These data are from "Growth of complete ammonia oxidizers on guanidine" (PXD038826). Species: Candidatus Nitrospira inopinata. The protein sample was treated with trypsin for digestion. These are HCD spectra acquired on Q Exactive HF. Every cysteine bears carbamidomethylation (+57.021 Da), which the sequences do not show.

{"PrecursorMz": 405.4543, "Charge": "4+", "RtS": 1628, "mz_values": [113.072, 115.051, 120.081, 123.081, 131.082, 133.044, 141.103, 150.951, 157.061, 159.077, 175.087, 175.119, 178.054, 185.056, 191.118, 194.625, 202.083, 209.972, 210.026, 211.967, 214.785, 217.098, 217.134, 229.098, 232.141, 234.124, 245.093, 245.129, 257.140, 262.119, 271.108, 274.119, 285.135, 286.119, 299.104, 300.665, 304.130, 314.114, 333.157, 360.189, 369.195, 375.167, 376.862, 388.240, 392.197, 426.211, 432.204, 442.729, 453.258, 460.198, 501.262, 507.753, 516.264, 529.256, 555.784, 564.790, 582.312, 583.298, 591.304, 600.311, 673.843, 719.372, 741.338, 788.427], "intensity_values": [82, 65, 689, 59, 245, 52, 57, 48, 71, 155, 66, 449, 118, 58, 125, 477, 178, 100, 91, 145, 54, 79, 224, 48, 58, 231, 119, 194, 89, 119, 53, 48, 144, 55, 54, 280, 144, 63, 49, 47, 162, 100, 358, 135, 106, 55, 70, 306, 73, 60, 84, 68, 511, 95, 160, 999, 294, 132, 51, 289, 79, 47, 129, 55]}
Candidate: ASNFAPFFHPDGRR
Posterior probability: 99%
Next best: none
Modified residues: none | Chemical formula: C74H103N23O19 | Calculated mass: 1617.7801 Da | Intensity explained: 74% | Cleavages seen: 9 of 13 | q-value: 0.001 | Taxon: Candidatus Nitrospira | Stretches of unproven order: A1-S2, F4-A5, P10-D11, G12-R13
Marked peaks:
y1: 175.119
y3: 388.240
y3++: 194.625
y5++: 300.665
y6++: 369.195
y7++: 442.729
y8++: 516.264
y9++: 564.790
y9+++: 376.862
y11++: 673.843
b2: 159.077
y5-H2O: 582.312
y5-NH3: 583.298
y6-H2O: 719.372
y6-H2O++: 360.189
y8-NH3++: 507.753
y9-H2O++: 555.784
y10-H2O++: 591.304
a2: 131.082
int SN: 202.083
int PF-CO: 217.134
int NF-CO: 234.124
int PF: 245.129
int FH-CO: 257.140
int NF: 262.119
int FH: 285.135
int NFA: 333.157
int PFF: 392.197
int PDGR: 426.211
int FFH: 432.204
int PFFH: 529.256
int PFFHPD: 741.338
Imm-F: 120.081